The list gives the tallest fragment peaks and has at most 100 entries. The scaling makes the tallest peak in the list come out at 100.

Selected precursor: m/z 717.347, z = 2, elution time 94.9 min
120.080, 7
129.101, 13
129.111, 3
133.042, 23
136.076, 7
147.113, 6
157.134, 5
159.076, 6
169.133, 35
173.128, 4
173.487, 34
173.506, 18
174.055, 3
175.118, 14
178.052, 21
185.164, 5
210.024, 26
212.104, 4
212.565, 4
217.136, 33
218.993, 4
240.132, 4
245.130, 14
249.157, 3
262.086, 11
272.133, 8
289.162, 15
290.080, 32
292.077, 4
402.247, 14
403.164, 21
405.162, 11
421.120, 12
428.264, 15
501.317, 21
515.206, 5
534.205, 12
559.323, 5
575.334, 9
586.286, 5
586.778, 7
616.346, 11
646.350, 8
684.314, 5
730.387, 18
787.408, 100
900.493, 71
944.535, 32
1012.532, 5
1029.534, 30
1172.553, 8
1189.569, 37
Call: LMC[Carbamidomethyl]ELGNDVINR
Assignment confidence: 99%
Intensity explained: 64%; Bond coverage: 10 of 11; From protein: Arf-GAP with coiled-coil, ANK repeat and PH domain-containing protein 2 (Acap2, Q6ZQK5); Taxon: Mus musculus; Observed mass: 1432.679 Da; Residues whose order the peaks leave open: L1-M2
Peaks accounted for:
| m/z | ion |
|---|---|
| 175.118 | y1 |
| 289.162 | y2 |
| 402.247 | y3 |
| 501.317 | y4 |
| 616.346 | y5 |
| 730.387 | y6 |
| 787.408 | y7 |
| 900.493 | y8 |
| 1029.534 | y9 |
| 1189.569 | y10 |
| 245.130 | b2 |
| 405.162 | b3 |
| 534.205 | b4 |
| 272.133 | y2-NH3 |
| 1172.553 | y10-NH3 |
| 586.286 | y10-H2O++ |
| 586.778 | y10-NH3++ |
| 217.136 | a2 |
| 262.086 | int C[Carbamidomethyl]E-CO |
| 290.080 | int C[Carbamidomethyl]E |
| 292.077 | int MC[Carbamidomethyl] |
| 403.164 | int C[Carbamidomethyl]EL |
| 421.120 | int MC[Carbamidomethyl]E |
| 133.042 | Imm-C(cam) |

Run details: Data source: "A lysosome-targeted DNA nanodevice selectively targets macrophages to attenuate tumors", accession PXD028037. Sample: Mus musculus. The study asks why tumor-associated macrophages cross-present antigens poorly, linking this to hyperactive lysosomal cysteine protease activity, and tests a lysosome-targeted DNA nanodevice (E64-DNA) that inhibits these proteases in mouse tumor models. Proteomics compared whole-cell lysates of M1 and M2 bone marrow-derived macrophages and sorted M1-like and M2-like tumor-associated macrophages. Cells lysed in 4% sodium deoxycholate, reduced with DTT, alkylated with iodoacetamide, trypsin digested overnight, SDC removed by TFA precipitation, desalted on Oasis HLB µElution plate; LC-MS/MS on Orbitrap Fusion Lumos. The enzyme used for digestion was trypsin. Fragmentation: HCD; instrument: Orbitrap Fusion Lumos.